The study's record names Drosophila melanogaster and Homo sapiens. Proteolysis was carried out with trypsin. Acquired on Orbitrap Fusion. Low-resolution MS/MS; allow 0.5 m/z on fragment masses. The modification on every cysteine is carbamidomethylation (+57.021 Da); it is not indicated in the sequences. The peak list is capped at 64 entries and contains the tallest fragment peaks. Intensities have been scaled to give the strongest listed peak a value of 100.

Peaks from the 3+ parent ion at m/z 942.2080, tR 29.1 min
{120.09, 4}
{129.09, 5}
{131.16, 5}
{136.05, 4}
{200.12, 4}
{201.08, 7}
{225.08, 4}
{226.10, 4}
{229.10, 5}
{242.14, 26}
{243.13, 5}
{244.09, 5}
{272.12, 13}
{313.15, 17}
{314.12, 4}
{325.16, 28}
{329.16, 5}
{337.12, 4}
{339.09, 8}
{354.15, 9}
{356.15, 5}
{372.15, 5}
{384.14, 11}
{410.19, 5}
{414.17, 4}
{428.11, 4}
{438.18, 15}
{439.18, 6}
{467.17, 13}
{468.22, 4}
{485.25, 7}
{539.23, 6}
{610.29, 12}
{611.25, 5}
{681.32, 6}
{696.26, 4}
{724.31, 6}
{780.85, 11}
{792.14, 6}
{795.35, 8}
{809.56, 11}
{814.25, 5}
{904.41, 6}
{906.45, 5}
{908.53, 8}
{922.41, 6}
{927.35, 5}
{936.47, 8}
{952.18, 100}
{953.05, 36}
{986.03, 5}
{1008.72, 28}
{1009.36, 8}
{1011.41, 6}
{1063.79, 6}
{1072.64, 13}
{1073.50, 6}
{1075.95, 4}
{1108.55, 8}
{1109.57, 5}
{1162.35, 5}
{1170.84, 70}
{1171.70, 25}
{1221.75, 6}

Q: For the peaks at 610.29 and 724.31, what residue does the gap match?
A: Gap of 114.02 observed, consistent with residue mass 114.04 for asparagine (N).

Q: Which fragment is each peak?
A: 272.12 [y2]; 610.29 [y5]; 724.31 [y6]; 795.35 [y7]; 908.53 [y8]; 952.18 [y19^2]; 1008.72 [y20^2]; 1072.64 [y21^2]; 1170.84 [y23^2]; 242.14 [b2]; 313.15 [b3]; 384.14 [b4]; 485.25 [b5]; 681.32 [b7]; 922.41 [b9]; 225.08 [b2-NH3]; 467.17 [b5-H2O]; 356.15 [a4]; 780.85 [y15^2 or y23^3]; 809.56 [y16^2 or b17^2]; 936.47 [parent-H2O^3]; 611.25 [y5 isotope]

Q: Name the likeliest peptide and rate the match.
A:
1. IQAATPVQIPSTGPGAQVSLLANPLKPR (0.99)

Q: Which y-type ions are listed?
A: y2, y5, y6, y7, y8, y19, y20, y21 and y23.

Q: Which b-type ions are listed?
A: b2, b3, b4, b5, b7 and b9.

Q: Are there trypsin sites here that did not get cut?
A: No.

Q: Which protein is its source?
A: Tumor-supressor protein (l(3)mbt, O76931, Drosophila melanogaster), residues 208 to 235.